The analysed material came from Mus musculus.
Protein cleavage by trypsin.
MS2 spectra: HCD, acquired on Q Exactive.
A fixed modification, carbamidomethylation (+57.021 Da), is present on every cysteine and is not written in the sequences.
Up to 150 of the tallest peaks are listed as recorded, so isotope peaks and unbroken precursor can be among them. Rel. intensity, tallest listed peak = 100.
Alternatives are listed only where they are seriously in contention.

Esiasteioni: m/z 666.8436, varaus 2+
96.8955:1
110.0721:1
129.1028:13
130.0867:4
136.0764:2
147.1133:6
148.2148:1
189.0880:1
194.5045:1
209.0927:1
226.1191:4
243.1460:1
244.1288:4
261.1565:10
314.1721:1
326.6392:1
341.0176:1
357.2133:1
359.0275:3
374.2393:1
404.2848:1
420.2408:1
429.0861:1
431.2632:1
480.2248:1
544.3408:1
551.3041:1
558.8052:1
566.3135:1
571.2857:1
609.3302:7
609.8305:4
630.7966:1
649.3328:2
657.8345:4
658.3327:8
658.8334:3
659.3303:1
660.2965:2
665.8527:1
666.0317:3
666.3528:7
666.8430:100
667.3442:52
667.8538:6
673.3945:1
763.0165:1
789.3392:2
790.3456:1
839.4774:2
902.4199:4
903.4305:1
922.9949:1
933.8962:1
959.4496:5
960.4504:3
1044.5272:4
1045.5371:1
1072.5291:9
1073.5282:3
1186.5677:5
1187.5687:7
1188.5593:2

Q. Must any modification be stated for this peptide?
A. None.

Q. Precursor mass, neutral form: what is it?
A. A neutral mass of 1331.673 Da follows from (m/z − 1.00728) × 2.

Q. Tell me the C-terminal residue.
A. The residue is lysine (K).

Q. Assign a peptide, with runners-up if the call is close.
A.
1. DTTARDELGLNK (confidence 98%)

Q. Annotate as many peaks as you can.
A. y1-18 at 129.1028 | y1-17 at 130.0867 | y1 at 147.1133 | a2 at 189.0880 | y2-18 at 243.1460 | y2-17 at 244.1288 | y2 at 261.1565 | y3-17 at 357.2133 | y3 at 374.2393 | y4 at 431.2632 | b9^2 at 480.2248 | y5 at 544.3408 | y10^2 at 558.8052 | y11^2 at 609.3302 | y11^2 M+1 at 609.8305 | precursor-18^2 at 657.8345 | precursor-17^2 at 658.3327 | precursor-17^2 M+1 at 658.8334 | precursor-17^2 M+2 at 659.3303 | b6 at 660.2965 | precursor^2 at 666.8430 | precursor^2 M+1 at 667.3442 | y6 at 673.3945 | b7 at 789.3392 | b7 M+1 at 790.3456 | b8 at 902.4199 | b8 M+1 at 903.4305 | b9 at 959.4496 | b9 M+1 at 960.4504 | b10 at 1072.5291 | b10 M+1 at 1073.5282 | b11 at 1186.5677 | b11 M+1 at 1187.5687

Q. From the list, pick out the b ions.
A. b6, b7, b8, b9, b10 and b11.